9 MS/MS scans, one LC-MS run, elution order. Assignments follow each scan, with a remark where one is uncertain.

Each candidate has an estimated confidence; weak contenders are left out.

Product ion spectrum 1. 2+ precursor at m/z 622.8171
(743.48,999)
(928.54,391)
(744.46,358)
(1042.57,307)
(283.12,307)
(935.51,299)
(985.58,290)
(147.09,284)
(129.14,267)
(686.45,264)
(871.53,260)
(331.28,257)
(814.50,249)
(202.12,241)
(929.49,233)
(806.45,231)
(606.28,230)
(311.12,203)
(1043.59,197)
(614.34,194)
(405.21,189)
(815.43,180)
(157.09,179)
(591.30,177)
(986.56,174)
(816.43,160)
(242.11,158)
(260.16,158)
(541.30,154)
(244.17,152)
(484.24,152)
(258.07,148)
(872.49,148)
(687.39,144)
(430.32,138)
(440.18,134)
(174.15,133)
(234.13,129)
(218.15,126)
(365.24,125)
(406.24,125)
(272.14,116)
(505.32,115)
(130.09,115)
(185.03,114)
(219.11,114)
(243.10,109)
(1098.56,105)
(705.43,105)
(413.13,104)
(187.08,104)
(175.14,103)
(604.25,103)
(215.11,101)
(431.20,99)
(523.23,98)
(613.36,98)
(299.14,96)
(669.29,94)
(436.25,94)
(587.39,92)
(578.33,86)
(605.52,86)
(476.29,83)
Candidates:
1) NSGGGGAGGAQ[+0.9840]VALK [0.35]
2) N[+0.9840]SGGGGAGGAQVALK [0.30]
The doubt is over which residue is modified.
Peak labels for the leading candidate:
  129.14 y1-H2O
  147.09 y1
  174.15 a2
  185.03 b2-NH3
  202.12 b2
  242.11 b3-NH3
  260.16 y2
  299.14 b4-NH3
  331.28 y3
  413.13 b6-NH3
  430.32 y4
  484.24 b7-NH3
  541.30 b8-NH3 or y5-H2O
  613.36 y6-NH3
  669.29 b10-NH3
  686.45 b10
  744.46 y8
  872.49 y10
  929.49 y11
  985.58 b13
  986.56 y12
  1043.59 y13
  1098.56 b14

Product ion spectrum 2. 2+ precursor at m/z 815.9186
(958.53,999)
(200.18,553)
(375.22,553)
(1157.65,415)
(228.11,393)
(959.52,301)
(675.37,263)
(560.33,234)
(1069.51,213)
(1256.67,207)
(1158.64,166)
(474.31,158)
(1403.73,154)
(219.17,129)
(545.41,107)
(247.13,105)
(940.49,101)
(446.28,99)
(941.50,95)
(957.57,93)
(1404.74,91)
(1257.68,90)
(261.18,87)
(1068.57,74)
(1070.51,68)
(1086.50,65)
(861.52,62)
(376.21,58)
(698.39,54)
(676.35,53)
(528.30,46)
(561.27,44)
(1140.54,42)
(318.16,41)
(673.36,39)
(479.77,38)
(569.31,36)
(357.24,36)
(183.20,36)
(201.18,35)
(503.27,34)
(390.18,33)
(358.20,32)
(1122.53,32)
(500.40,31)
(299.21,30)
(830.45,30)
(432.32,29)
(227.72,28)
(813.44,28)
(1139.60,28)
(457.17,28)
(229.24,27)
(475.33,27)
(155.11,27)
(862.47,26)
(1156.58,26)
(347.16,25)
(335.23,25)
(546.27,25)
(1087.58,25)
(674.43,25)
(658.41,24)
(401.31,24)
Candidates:
1) NIFVAQPWN[+0.9840]GLENK [0.95]
Share of listed intensity explained: 86%
Taxon: Nitrosopumilus maritimus
Peak labels:
  200.18 a2
  228.11 b2
  261.18 y2
  347.16 a3
  357.24 b3-H2O
  375.22 b3
  376.21 b3 iso1
  390.18 y3
  446.28 a4
  457.17 b4-NH3
  474.31 b4
  475.33 b4 iso1
  479.77 y8 2+
  503.27 y4
  528.30 b5-NH3
  545.41 b5
  546.27 b5 iso1
  560.33 y5
  561.27 y5 iso1
  658.41 y6-NH3
  673.36 b6
  675.37 y6
  676.35 y6 iso1
  861.52 y7
  862.47 y7 iso1
  940.49 y8-H2O
  958.53 y8
  959.52 y8 iso1
  1068.57 y9-H2O
  1069.51 y9-NH3
  1070.51 y9-NH3 iso1
  1086.50 y9
  1087.58 y9 iso1
  1139.60 y10-H2O
  1140.54 y10-NH3
  1157.65 y10
  1158.64 y10 iso1
  1256.67 y11
  1257.68 y11 iso1
  1403.73 y12
  1404.74 y12 iso1

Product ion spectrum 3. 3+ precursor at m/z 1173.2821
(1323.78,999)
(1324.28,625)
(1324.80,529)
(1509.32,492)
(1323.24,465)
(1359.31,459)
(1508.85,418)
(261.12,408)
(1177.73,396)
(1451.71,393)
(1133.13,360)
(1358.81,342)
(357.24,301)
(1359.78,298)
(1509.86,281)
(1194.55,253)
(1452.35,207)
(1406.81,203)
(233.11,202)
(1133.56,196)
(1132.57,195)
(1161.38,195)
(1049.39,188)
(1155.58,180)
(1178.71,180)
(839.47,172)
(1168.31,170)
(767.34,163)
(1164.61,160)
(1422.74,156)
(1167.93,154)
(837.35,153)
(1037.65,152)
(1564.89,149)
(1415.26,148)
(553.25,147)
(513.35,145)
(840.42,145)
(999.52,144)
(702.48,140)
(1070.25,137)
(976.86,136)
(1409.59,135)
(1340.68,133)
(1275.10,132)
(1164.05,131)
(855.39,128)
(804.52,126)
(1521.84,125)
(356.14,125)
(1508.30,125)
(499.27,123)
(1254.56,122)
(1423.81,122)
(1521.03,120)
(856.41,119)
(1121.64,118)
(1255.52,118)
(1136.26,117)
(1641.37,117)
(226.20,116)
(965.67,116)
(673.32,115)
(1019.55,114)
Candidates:
1) EMIQNGQAPSQFILRPEVAQ[+0.9840]VILDHPKPFVD [0.35]
2) EMIQN[+0.9840]GQAPSQFILRPEVAQVILDHPKPFVD [0.30]
3) EMIQNGQ[+0.9840]APSQFILRPEVAQVILDHPKPFVD [0.10]
The doubt is over which residue is modified.
Peak labels for the leading candidate:
  233.11 y2
  261.12 b2
  356.14 b3-H2O
  673.32 b6
  702.48 y6
  839.47 y7
  855.39 b8-NH3
  1037.65 y18 2+
  1167.93 y20 2+
  1275.10 y22 2+
  1323.78 y23 2+
  1340.68 b24 2+
  1359.31 y24 2+
  1451.71 y26 2+
  1508.85 y27 2+

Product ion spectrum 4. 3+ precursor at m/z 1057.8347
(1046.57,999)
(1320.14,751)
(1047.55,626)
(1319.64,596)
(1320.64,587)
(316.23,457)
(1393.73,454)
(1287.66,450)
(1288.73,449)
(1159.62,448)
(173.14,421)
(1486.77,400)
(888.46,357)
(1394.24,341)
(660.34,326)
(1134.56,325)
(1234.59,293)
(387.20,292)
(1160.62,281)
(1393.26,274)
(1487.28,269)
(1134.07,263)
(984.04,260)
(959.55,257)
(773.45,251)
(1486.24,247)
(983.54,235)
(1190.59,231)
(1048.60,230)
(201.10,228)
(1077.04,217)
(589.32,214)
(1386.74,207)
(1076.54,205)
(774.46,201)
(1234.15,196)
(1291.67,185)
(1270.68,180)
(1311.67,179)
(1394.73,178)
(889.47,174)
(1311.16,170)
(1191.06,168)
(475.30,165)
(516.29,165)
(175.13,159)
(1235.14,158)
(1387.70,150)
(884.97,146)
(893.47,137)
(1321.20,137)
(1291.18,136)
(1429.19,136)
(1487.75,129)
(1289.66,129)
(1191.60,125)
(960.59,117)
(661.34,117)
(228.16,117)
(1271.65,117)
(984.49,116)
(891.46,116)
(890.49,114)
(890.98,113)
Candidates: not identified

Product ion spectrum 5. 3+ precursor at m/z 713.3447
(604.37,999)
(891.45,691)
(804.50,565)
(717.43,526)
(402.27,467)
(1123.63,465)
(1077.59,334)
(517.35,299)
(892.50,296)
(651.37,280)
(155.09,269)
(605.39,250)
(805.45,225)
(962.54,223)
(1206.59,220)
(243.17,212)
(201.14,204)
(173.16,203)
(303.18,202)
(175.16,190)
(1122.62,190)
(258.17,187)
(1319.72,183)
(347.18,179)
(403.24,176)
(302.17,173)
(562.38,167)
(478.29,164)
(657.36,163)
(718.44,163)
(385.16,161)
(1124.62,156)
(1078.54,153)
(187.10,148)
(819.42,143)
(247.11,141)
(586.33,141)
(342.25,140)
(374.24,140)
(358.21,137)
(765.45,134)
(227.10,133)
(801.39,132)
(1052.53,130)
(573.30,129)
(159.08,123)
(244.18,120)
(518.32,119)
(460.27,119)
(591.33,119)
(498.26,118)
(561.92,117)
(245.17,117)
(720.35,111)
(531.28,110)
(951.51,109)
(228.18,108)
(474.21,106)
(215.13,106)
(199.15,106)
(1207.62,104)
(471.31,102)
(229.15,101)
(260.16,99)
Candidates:
1) GSMAMIEVLEDASSLSDVQR [0.99]
Share of listed intensity explained: 60%
Taxon: Nitrosopumilus maritimus
Peak labels:
  175.16 y1
  258.17 b3-H2O
  303.18 y2
  347.18 b4
  402.27 y3
  403.24 y3 iso1
  460.27 b5-H2O
  478.29 b5
  517.35 y4
  518.32 y4 iso1
  531.28 b10 2+
  573.30 b6-H2O
  586.33 y5-H2O
  591.33 b6
  604.37 y5
  605.39 y5 iso1
  717.43 y6
  718.44 y6 iso1
  720.35 b7
  801.39 b8-H2O
  804.50 y7
  805.45 y7 iso1
  819.42 b8
  891.45 y8
  892.50 y8 iso1
  962.54 y9
  1077.59 y10
  1078.54 y10 iso1
  1206.59 y11
  1207.62 y11 iso1
  1319.72 y12

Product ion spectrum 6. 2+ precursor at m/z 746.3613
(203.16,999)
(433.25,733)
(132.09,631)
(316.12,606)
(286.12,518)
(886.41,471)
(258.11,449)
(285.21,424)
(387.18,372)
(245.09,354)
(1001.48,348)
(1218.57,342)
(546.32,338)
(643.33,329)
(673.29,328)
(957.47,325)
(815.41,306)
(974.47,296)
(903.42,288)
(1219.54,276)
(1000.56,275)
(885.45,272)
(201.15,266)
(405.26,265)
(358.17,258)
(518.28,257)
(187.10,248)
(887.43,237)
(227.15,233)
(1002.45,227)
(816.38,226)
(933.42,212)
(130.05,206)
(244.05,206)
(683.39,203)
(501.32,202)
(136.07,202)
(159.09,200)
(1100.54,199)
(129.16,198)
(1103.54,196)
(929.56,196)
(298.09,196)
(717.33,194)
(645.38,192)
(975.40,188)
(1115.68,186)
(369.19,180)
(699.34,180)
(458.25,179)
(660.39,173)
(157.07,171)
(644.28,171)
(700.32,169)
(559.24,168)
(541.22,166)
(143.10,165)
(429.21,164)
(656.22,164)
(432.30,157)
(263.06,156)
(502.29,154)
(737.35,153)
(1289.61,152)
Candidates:
1) N[+0.9840]GIFINGWAEDAAL [0.95]
Share of listed intensity explained: 49%
Taxon: Nitrosopumilus maritimus
Peak labels:
  132.09 y1
  159.09 immonium W
  203.16 y2
  258.11 a3
  286.12 b3
  405.26 a4
  433.25 b4
  518.28 y5
  546.32 b5
  643.33 b6-NH3
  644.28 b6-NH3 iso1
  660.39 b6
  699.34 b7-H2O
  717.33 b7
  737.35 parent-H2O 2+
  885.45 b8-H2O
  886.41 b8-NH3
  887.43 b8-NH3 iso1
  903.42 b8
  957.47 b9-NH3
  974.47 b9
  975.40 b9 iso1
  1103.54 b10
  1218.57 b11
  1219.54 b11 iso1
  1289.61 b12

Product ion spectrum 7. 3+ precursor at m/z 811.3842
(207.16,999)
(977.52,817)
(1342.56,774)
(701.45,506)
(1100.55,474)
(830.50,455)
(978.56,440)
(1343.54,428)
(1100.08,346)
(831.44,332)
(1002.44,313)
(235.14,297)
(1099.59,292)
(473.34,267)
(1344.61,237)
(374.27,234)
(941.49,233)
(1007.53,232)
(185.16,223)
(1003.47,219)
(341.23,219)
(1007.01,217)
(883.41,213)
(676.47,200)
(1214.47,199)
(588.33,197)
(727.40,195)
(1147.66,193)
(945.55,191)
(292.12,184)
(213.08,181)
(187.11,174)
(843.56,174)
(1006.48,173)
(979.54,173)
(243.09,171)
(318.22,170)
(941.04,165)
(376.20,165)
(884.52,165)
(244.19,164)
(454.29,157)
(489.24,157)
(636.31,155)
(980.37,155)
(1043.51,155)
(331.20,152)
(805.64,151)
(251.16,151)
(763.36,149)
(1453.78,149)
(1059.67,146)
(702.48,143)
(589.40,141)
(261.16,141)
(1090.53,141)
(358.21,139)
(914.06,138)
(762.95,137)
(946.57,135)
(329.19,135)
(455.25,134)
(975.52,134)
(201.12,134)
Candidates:
1) SFGEMDEIAPDAGIFELDVNIK with a sodium ion in place of a proton (+21.982 Da); the site is not settled [0.90]
Taxon: Nitrosopumilus maritimus
Peak labels:
  207.16 a2
  235.14 b2
  292.12 b3
  374.27 y3
  473.34 y4
  588.33 y5
  701.45 y6
  702.48 y6 iso1
  805.64 parent-H2O 3+
  830.50 y7
  883.41 y16 2+
  914.06 b17-H2O 2+
  941.04 y17 2+
  977.52 y8
  978.56 y8 iso1
  1006.48 y18 2+
  1090.53 y9 or y20-H2O 2+
  1099.59 y20 2+
  1147.66 y10
  1214.47 b11
  1342.56 b13
  1343.54 b13 iso1

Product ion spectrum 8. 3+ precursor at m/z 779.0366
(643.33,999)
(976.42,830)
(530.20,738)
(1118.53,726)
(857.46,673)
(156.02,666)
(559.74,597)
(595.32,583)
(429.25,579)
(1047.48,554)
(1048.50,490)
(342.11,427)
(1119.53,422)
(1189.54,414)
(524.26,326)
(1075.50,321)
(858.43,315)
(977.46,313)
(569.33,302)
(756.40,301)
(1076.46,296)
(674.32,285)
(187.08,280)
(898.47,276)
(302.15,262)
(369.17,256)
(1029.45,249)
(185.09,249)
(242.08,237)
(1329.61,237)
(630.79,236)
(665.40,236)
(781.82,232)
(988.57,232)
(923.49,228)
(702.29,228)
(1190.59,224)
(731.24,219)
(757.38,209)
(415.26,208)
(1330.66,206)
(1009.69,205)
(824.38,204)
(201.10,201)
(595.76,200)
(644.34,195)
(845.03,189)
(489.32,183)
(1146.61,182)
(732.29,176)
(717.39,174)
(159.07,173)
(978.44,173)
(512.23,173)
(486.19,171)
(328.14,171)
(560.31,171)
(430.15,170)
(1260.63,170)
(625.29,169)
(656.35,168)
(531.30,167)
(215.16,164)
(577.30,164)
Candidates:
1) IPDGVSYEDAAAASMTILTSWH [0.95]
Share of listed intensity explained: 69%
Taxon: Nitrosopumilus maritimus
Peak labels:
  156.02 y1
  159.07 immonium W
  215.16 y3 2+
  342.11 y2
  429.25 y3
  430.15 y3 iso1
  512.23 y4-H2O
  524.26 b10 2+
  530.20 y4
  531.30 y4 iso1
  559.74 b11 2+
  569.33 b6
  595.32 b12 2+
  625.29 y5-H2O
  630.79 b13 2+
  643.33 y5
  644.34 y5 iso1
  665.40 b14-H2O 2+
  674.32 b14 2+
  756.40 y6
  857.46 y7
  858.43 y7 iso1
  976.42 b9
  977.46 b9 iso1
  988.57 y8
  1029.45 b10-H2O
  1047.48 b10
  1075.50 y9
  1118.53 b11
  1119.53 b11 iso1
  1146.61 y10
  1189.54 b12
  1190.59 b12 iso1
  1260.63 b13
  1329.61 b14-H2O
  1330.66 b14-H2O iso1

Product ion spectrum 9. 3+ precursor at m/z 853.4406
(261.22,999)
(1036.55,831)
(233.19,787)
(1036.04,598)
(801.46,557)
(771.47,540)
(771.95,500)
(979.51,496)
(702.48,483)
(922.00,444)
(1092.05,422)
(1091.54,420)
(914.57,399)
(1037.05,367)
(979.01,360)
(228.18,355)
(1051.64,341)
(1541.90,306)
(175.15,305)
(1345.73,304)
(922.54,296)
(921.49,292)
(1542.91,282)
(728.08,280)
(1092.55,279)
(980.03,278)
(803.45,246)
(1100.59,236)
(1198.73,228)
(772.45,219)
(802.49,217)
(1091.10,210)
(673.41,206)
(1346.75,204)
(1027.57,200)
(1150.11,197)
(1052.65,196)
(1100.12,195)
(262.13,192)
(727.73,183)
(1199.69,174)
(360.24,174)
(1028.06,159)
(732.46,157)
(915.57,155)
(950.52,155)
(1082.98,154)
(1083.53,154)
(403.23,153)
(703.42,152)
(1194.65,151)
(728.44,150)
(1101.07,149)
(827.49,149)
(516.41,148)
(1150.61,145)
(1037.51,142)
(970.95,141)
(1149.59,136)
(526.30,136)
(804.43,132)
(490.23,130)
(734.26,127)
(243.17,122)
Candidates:
1) LFVQNN[+0.9840]GNEPVFFHIVGEILDR [0.75]
2) LFVQNNGN[+0.9840]EPVFFHIVGEILDR [0.15]
The doubt is over which residue is modified.
Taxon: Nitrosopumilus maritimus
Peak labels for the leading candidate:
  175.15 y1
  233.19 a2
  243.17 b2-H2O
  261.22 b2
  360.24 b3
  403.23 y3
  516.41 y4
  526.30 y9 2+
  673.41 y11 2+
  702.48 y6
  703.42 y6 iso1
  771.47 y13 2+
  801.46 y7
  802.49 y7 iso1
  914.57 y8
  915.57 y8 iso1
  921.49 y16 2+
  979.01 y17 2+
  1036.04 y18 2+
  1051.64 y9
  1052.65 y9 iso1
  1091.10 y19-H2O 2+
  1100.12 y19 2+
  1149.59 y20 2+
  1198.73 y10
  1199.69 y10 iso1
  1345.73 y11
  1346.75 y11 iso1
  1541.90 y13
  1542.91 y13 iso1

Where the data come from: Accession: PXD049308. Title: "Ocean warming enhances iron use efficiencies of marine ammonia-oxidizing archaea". Biological source: Nitrosopumilus maritimus SCM1. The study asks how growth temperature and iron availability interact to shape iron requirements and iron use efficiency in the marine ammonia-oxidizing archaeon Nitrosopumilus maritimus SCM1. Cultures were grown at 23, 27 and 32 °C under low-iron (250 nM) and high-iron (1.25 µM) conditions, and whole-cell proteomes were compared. Mid-exponential cells; proteins extracted by modified bead-beating method, trypsin digested; LC-MS/MS on Dionex nanoLC coupled to Thermo Orbitrap Fusion. Experimental condition: strain: SCM1; material: whole cells; medium: trace metal clean medium with 1 mM ammonia. Peptides were generated by digestion with trypsin. These spectra were measured on Orbitrap Fusion. MS2 resolution: low (0.5 m/z tolerance).